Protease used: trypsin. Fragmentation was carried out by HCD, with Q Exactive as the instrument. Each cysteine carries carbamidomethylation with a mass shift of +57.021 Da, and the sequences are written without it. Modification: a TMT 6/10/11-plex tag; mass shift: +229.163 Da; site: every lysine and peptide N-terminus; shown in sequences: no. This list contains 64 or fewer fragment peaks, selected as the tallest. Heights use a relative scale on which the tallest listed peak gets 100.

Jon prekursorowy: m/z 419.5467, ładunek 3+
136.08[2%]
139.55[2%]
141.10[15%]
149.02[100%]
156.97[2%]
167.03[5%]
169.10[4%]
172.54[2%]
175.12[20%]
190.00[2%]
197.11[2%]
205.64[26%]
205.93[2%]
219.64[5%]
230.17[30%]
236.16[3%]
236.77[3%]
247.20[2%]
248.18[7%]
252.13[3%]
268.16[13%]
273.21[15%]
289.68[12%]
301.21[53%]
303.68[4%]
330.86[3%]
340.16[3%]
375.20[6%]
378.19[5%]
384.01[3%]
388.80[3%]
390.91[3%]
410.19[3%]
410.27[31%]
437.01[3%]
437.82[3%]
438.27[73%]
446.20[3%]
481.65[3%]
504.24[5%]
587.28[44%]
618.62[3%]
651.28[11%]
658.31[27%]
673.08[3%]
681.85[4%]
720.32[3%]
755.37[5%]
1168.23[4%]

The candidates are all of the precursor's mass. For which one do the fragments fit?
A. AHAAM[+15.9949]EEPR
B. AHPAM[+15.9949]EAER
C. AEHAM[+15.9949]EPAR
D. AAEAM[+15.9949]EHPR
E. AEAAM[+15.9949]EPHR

AHPAM[+15.9949]EAER, option B. Matched b and y ions by option: 5 for A, 10 for B, 2 for C, 2 for D and 2 for E.

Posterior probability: 0.99
Identified fragments:
mz,ion
175.12,y1
375.20,y3
504.24,y4
651.28,y5
410.19,y7(2+)
301.21,b1
438.27,b2
219.64,b2(2+)
268.16,b3(2+)
303.68,b4(2+)
587.28,y5-CH4SO
658.31,y6-CH4SO
755.37,y7-CH4SO
378.19,y7-CH4SO(2+)
273.21,a1
410.27,a2
141.10,internal-PA-CO
169.10,internal-PA
230.17,whole tag